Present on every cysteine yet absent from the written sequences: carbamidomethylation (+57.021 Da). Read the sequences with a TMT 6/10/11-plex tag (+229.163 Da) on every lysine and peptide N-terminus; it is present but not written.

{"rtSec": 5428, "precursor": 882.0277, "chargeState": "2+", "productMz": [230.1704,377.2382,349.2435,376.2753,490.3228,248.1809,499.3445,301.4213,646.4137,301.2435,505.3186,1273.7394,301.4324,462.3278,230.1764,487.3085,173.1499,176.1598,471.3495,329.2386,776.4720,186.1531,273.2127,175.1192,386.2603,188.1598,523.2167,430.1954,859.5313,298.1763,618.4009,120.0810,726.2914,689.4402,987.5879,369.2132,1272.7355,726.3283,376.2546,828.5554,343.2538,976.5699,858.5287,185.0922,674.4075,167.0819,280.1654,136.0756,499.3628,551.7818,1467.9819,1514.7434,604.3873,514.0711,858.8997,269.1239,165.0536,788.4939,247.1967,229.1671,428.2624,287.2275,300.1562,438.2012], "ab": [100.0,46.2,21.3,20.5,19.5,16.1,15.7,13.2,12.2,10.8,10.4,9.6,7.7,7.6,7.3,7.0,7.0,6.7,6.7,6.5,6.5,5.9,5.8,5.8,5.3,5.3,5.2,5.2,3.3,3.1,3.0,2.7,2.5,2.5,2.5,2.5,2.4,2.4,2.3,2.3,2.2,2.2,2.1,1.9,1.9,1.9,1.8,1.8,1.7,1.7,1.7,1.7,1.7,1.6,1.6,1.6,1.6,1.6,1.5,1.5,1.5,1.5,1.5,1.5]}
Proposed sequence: FLPSLAQSALEK selected as M+1 (prob. 0.65); FLPSLAQ(+0.98)SALEK (prob. 0.25)
The extra dalton could be deamidation or an isotope peak.
Protein match: von Willebrand factor A domain-containing protein 8 (Vwa8, Q8CC88)
Residues: 688-699
Taxon: Mus musculus
Neutral mass: 1762.041 Da (M+1 peak)
Peak assignments (best match): 230.17: tag ion | 377.24: b1 | 349.24: a1 | 376.28: y1 | 490.32: b2 | 646.41: a4 | 505.32: y2 | 1273.74: y10 13C | 462.33: a2 | 487.31: y2-H2O | 776.47: y5 | 859.53: b6 13C | 298.18: internal LPS | 618.40: y3 | 120.08: immonium F | 689.44: y4 | 369.21: internal PSLA | 1272.74: y10 | 858.53: b6 | 674.41: b4 | 280.17: internal LPS-H2O

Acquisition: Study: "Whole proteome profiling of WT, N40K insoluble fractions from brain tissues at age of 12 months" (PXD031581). Taxon: Mus musculus. The digesting enzyme was trypsin. MS/MS on Q Exactive HF, fragmentation by HCD.